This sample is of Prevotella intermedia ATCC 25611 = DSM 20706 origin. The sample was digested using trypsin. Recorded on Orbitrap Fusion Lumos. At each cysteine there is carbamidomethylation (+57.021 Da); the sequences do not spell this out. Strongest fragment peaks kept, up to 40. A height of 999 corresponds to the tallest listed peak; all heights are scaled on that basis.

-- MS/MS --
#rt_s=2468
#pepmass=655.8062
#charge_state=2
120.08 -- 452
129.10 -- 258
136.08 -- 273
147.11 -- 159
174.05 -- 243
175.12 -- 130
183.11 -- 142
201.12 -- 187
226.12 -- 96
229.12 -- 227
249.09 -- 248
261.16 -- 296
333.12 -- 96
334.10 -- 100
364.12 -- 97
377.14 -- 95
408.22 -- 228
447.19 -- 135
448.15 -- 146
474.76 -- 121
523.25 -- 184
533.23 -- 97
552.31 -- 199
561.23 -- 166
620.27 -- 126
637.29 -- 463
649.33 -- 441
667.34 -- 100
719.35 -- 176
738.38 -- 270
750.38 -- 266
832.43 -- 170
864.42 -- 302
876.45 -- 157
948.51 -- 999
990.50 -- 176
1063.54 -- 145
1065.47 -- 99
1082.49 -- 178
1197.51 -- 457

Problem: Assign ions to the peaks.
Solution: y1 (147.11), y2 (261.16), y3 (408.22), y4 (523.25), y5 (637.29), y6 (750.38), y7 (864.42), y8 (1082.49), y9 (1197.51), b2 (229.12), b3 (447.19), b4 (561.23), y1-H2O (129.10), y5-NH3 (620.27), y8-NH3 (1065.47), y8-NH3++ (533.23), a2 (201.12), internal-W(diox)N (333.12), internal-DW(diox) (334.10), internal-NDF (377.14), internal-DW(diox)N (448.15), Imm-F (120.08)

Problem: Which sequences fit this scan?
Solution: IDW(diox)NINDFNK
Estimated probability: 0.90

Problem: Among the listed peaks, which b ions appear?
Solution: b2, b3 and b4.